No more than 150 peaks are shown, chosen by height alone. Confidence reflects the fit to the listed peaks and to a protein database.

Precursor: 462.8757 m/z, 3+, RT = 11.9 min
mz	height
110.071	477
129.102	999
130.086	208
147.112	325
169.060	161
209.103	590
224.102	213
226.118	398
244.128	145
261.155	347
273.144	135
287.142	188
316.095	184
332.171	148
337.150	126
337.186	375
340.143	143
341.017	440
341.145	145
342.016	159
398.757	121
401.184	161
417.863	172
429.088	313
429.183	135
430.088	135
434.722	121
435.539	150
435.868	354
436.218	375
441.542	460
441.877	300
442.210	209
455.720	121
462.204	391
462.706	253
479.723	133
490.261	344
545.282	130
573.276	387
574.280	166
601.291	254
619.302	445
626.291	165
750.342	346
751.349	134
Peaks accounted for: y1 147.11; y2 261.16; y4 490.26; y5 619.30; y6 750.34; y8++ 479.72; b2 169.06; b3 316.10; b4 429.18; y1-H2O 129.10; y1-NH3 130.09; y2-NH3 244.13; y5-H2O 601.29; b5-CH4SO 436.22; b6-CH4SO 573.28; a4 401.18; precursor-CH4SO+++ 441.54; internal AHM 340.14; imm H 110.07; precursor-CH4SO+++ M+1 441.88; precursor-CH4SO+++ M+2 442.21; b6-CH4SO M+1 574.28; y6 M+1 751.35
Possible sequences:
1. AN[-17.0265]M[+15.9949]LAHMETQNK - moderate, 75%
Precursor neutral mass: 1385.605 Da

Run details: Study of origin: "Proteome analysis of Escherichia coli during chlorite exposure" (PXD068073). Origin (species): Escherichia coli. Proteins were subjected to digestion with trypsin. Measured on Orbitrap Astral.